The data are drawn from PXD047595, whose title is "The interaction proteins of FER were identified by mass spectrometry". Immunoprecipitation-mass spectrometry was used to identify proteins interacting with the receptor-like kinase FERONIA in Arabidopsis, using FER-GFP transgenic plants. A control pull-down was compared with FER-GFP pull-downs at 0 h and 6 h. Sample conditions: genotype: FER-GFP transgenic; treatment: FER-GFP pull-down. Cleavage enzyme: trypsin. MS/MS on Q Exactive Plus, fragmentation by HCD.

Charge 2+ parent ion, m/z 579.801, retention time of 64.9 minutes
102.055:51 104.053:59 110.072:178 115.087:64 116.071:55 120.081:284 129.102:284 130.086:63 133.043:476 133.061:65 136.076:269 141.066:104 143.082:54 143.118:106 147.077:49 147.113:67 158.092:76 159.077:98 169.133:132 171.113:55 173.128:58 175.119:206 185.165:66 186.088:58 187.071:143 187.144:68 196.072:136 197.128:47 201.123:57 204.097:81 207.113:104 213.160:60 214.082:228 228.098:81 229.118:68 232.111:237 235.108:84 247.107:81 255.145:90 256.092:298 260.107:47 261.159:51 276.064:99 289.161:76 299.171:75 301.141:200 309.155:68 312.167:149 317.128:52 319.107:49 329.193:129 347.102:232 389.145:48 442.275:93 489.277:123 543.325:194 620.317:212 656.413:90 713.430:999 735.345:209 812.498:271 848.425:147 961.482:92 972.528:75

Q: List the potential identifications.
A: ADC(cam)VGLTLGPR [99%]

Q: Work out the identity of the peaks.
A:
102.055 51 n/a
104.053 59 n/a
110.072 178 n/a
115.087 64 n/a
116.071 55 n/a
120.081 284 n/a
129.102 284 n/a
130.086 63 n/a
133.043 476 Imm-C(cam)
133.061 65 n/a
136.076 269 n/a
141.066 104 n/a
143.082 54 n/a
143.118 106 n/a
147.077 49 n/a
147.113 67 n/a
158.092 76 y_1-17
159.077 98 a_2
169.133 132 n/a
171.113 55 n/a
173.128 58 n/a
175.119 206 y_1
185.165 66 n/a
186.088 58 n/a
187.071 143 b_2
187.144 68 n/a
196.072 136 n/a
197.128 47 n/a
201.123 57 n/a
204.097 81 n/a
207.113 104 n/a
213.160 60 n/a
214.082 228 n/a
228.098 81 n/a
229.118 68 n/a
232.111 237 n/a
235.108 84 n/a
247.107 81 n/a
255.145 90 y_2-17
256.092 298 n/a
260.107 47 n/a
261.159 51 n/a
276.064 99 n/a
289.161 76 n/a
299.171 75 n/a
301.141 200 n/a
309.155 68 n/a
312.167 149 y_3-17
317.128 52 internal C(cam)VG
319.107 49 a_3
329.193 129 y_3
347.102 232 b_3
389.145 48 n/a
442.275 93 y_4
489.277 123 n/a
543.325 194 y_5
620.317 212 n/a
656.413 90 y_6
713.430 999 y_7
735.345 209 n/a
812.498 271 y_8
848.425 147 n/a
961.482 92 n/a
972.528 75 y_9

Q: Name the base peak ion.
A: m/z 713.430: y_7, the last 7 residues (GLTLGPR), charge 1+.

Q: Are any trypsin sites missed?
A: There are none.

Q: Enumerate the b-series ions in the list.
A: b2 and b3.

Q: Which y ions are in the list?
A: y1, y3, y4, y5, y6, y7, y8 and y9.